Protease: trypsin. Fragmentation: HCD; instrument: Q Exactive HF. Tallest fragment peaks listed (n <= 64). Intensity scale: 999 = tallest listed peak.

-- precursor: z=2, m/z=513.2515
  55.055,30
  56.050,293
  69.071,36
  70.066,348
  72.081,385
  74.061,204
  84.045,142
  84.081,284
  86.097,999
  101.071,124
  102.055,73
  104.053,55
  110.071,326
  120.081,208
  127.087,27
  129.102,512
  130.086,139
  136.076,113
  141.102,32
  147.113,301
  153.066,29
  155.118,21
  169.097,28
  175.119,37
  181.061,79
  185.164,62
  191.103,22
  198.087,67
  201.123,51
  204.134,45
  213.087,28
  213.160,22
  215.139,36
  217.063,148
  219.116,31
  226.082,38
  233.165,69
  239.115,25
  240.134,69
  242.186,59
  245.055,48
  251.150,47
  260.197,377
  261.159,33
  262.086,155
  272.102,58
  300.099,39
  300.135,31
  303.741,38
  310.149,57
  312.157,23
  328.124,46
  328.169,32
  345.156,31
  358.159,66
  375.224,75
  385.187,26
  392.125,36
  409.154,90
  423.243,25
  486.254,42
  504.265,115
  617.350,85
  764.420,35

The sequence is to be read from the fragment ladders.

Neutral precursor mass: 1024.488 Da, from m/z 513.2515 at charge 2+.

Reading the y ions from the C-terminus, with water plus a proton (19.018) as the start:
y1 147.113: +128.095 = K
y2 260.197: +113.084 = L/I
y3 375.224: +115.027 = D
y4 504.265: +129.041 = E
y5 617.350: +113.085 = L/I
y6 764.420: +147.070 = F
How far from the last y ion to MH+? 261.08 = a gap consistent with M(+15.99) + N

b ladder from the N-terminus, baseline proton = 1.007:
b2 262.086: +261.079 = a gap consistent with M(+15.99) + N
b3 409.154: +147.068 = F

Result: <261.079>FLEDLK, incomplete where a mass is shown. Leu and Ile weigh the same, so both are written L.

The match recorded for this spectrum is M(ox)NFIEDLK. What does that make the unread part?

261.079: M(ox)N, 261.078 by calculation
Peptide mass: 1024.490 Da (calculated).

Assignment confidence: 0.99
Peak annotations: 84.05 (imm. E-H2O); 84.08 (imm. K-NH3); 86.10 (imm. L/I); 102.06 (imm. E); 104.05 (imm. M); 120.08 (imm. F); 129.10 (y1-H2O); 130.09 (y1-NH3); 147.11 (y1); 198.09 (b2-CH4SO); 242.19 (y2-H2O); 260.20 (y2); 262.09 (b2); 345.16 (b3-CH4SO); 358.16 (internal IED); 375.22 (y3); 392.13 (b3-NH3); 409.15 (b3); 486.25 (y4-H2O); 504.27 (y4); 617.35 (y5); 764.42 (y6)